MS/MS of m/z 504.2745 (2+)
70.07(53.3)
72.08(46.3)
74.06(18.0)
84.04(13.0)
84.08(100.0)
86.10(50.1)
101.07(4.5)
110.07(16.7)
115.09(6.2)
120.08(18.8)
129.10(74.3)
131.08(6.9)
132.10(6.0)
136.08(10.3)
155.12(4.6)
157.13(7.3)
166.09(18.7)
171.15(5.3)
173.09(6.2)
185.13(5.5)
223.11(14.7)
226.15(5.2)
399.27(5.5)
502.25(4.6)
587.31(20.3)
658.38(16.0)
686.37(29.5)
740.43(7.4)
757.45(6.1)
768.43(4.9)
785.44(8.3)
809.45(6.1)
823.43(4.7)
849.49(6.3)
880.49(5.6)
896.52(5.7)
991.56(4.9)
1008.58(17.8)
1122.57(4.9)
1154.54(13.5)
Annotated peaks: 72.08 -> imm(V), 84.04 -> imm(Q-NH3), 86.10 -> imm(L/I), 101.07 -> imm(Q), 110.07 -> imm(H), 120.08 -> imm(F), 157.13 -> a2, 166.09 -> y1, 185.13 -> b2, 223.11 -> y2, 502.25 -> internal-HQHV, 587.31 -> b5, 658.38 -> a6, 686.37 -> b6, 757.45 -> a7, 785.44 -> b7, 823.43 -> y7
Hits:
1) LAHQHVVGF - very high
PTMs: none | Calculated mass: 1006.5348 Da | Explained intensity: 43% | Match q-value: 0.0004 | Source protein: Serine/threonine-protein kinase PLK1 (PLK1, P53350) | Position in protein: 108-116 | Taxon: Homo sapiens | Residues whose order the peaks leave open: L1-A2, H3-H5

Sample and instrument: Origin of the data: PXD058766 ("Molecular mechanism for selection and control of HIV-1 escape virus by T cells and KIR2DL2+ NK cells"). Species listed for the study: Homo sapiens and Human immunodeficiency virus 1. Digestion protocol: none (no protease). Which instrument? Q Exactive HF.